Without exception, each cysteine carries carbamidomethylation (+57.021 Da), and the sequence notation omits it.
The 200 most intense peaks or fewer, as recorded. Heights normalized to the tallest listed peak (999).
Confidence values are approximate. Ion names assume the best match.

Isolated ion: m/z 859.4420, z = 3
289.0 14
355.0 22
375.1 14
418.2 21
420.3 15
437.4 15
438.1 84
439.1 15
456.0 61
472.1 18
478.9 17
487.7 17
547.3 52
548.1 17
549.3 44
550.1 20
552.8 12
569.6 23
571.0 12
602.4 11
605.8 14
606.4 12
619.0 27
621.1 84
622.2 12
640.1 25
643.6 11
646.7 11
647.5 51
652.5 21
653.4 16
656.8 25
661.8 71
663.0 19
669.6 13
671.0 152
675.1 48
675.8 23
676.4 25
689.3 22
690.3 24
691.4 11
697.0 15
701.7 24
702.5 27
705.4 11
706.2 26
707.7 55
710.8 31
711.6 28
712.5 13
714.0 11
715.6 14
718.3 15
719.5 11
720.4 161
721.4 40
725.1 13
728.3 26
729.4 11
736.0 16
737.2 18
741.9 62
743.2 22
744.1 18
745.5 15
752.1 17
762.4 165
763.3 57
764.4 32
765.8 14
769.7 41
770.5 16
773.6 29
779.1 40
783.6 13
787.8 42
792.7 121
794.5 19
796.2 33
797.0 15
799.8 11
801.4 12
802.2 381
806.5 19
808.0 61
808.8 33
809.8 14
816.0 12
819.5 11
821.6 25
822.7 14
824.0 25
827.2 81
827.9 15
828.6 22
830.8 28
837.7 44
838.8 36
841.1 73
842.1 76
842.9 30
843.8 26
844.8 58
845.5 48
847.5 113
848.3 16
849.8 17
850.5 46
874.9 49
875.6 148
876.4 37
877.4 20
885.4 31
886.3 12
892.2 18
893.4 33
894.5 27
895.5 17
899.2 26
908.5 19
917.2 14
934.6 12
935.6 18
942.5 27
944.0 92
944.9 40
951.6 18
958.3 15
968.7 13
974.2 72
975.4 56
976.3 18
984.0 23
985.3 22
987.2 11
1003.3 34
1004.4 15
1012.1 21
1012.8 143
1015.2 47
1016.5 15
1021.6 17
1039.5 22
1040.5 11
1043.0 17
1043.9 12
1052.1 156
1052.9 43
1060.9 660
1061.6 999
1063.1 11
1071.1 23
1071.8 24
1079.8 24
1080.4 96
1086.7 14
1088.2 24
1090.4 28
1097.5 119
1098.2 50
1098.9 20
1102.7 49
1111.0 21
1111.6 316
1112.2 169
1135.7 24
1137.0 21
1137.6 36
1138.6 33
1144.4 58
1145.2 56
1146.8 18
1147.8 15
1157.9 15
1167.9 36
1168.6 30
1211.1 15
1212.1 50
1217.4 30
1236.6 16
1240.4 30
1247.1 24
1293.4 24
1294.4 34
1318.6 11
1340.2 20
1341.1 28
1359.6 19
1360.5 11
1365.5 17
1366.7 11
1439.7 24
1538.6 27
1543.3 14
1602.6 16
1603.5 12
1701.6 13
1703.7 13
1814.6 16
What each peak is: y4 = 418.2, y5 +E = 547.3, y6 +K = 675.1, y7 +S = 762.4, y8 +L = 875.6, y10 +YV = 1137.6, y16^2+ = 893.4, y17^2+ +T = 944.0, y18^2+ +H = 1012.8, y19^2+ +P = 1060.9, y20^2+ +T = 1111.6, y23^3+ +GSI = 827.2, b4 = 355.0, b7 +TPH = 690.3, b10 +TTF = 1039.5, b13^2+ +TAE = 671.0, b14 +V = 1439.7, b15^2+ +Y = 802.2, b20^2+ = 1080.4, y19-H2O^2+ = 1052.1, b15-H2O^2+ = 792.7, b5-H2O or y8^2+ = 438.1, b14^2+ or b20^3+ = 720.4, y5 13C = 548.1, b7 13C = 691.4, y7 13C = 763.3, y8 13C = 876.4, b10 13C = 1040.5, y10 13C = 1138.6
Top hit: PGSITPHTTFTAEVYVLSKEEGGR
Estimated confidence: confident, 99%
Other candidates: none
Intensity explained: 36% | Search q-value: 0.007 | Organism: Trichococcus patagoniensis | Observed mass: 2575.304 Da | Order not shown by the fragments: G2-I4, T9-F10, T11-E13, E21-R24

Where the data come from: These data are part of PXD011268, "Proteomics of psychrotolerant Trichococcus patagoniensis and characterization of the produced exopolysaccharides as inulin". Organism of origin: Trichococcus patagoniensis. Experimental condition: strain: DSM 18806T; material: cells; treatment: growth at 0 °C; extract: French press lysate, in-gel tryptic digest; fraction: gel slice c. Digestion protease: trypsin. The instrument was LTQ Orbitrap, and the fragmentation method was CID. Low-resolution MS/MS; allow 0.5 m/z on fragment masses.